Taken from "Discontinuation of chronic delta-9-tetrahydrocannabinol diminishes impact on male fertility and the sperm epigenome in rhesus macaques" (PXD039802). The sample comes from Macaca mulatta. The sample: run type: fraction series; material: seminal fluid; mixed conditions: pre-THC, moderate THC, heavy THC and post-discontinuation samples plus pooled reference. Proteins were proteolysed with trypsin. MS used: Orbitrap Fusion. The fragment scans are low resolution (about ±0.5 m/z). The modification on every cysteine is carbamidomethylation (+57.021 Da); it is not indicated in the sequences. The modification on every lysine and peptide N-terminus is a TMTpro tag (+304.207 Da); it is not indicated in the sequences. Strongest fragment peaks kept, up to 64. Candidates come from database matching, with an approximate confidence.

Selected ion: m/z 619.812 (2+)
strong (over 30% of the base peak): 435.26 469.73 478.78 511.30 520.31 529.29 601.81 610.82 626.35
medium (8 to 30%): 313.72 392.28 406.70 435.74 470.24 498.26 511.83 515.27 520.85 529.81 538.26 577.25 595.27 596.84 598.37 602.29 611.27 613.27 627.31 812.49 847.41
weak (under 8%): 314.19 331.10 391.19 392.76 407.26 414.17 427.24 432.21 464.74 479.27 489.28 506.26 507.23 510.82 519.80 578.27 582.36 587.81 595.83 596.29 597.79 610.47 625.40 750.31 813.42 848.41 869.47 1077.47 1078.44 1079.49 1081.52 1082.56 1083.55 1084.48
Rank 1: SPHWGSTY
How sure: secure, 99%
Modified residues: only the fixed ones; Elemental formula: C51[13C]7H80N12[15N]2O16; Monoisotopic mass: 1237.6052 Da; Intensity explained: 46%; Backbone bonds with an ion: 7 of 7; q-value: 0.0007; Species: Macaca mulatta; Termini: one end was not made by the enzyme; Residues whose order the peaks leave open: none
Assignments: 626.35 -> b3, 435.26 -> b5 2+, 478.78 -> b6 2+, 610.82 -> p-H2O 2+, 529.29 -> b7 2+, 406.70 -> b4 2+, 598.37 -> a3, 613.27 -> y5, 392.28 -> b1, 812.49 -> b4, 627.31 -> b3 13C, 595.27 -> y5-H2O, 847.41 -> y7, 869.47 -> b5, 427.24 -> y4, 489.28 -> b2, 848.41 -> y7 13C, 750.31 -> y6, 813.42 -> b4 13C